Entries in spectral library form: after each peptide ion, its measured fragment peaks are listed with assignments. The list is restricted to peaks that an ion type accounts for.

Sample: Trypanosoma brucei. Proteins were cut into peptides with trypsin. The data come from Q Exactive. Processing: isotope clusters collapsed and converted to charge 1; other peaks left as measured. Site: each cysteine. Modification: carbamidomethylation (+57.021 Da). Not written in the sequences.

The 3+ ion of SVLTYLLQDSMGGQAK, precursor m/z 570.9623
	'1034.493': 20 [y10+]
	'921.409': 25 [y9+]
	'904.385': 29 [y9-NH3+]
	'903.398': 23 [y9-H2O+]
	'793.352': 59 [y8+]
	'775.333': 5 [y8-H2O+]
	'678.322': 39 [y7+]
	'659.380': 10 [b6-H2O+]
	'591.290': 32 [y6+]
	'564.299': 6 [b5+]
	'546.293': 16 [b5-H2O+]
	'491.286': 12 [int LTYL]
	'460.252': 73 [y5+]
	'403.230': 10 [y4+]
	'383.230': 11 [b4-H2O+]
	'378.203': 23 [int LTY]
	'360.192': 22 [int LTY-H2O]
	'355.233': 6 [int LLQ]
	'314.146': 9 [int GGQA]
	'300.193': 7 [b3+]
	'277.154': 11 [int YL]
	'265.118': 15 [int TY]
	'249.161': 7 [int YL-CO]
	'244.093': 8 [int QD]
	'243.110': 11 [int GGQ]
	'242.150': 19 [int LQ]
	'237.123': 12 [int TY-CO]
	'227.175': 6 [int LL]
	'218.150': 12 [y2+]
	'215.139': 9 [int LT]
	'200.103': 34 [int QA]
	'199.181': 9 [int LL-CO]
	'197.128': 7 [int LT-H2O]
	'187.108': 43 [b2+]
	'186.088': 6 [int GQ]
	'159.113': 100 [a2+]
	'147.113': 19 [y1+]
	'136.076': 26 [immonium Y]
	'130.086': 10 [y1-NH3+]
	'129.102': 9 [y1-H2O+]
	'104.053': 13 [immonium M]
	'101.072': 21 [immonium Q]
Estimated confidence: confident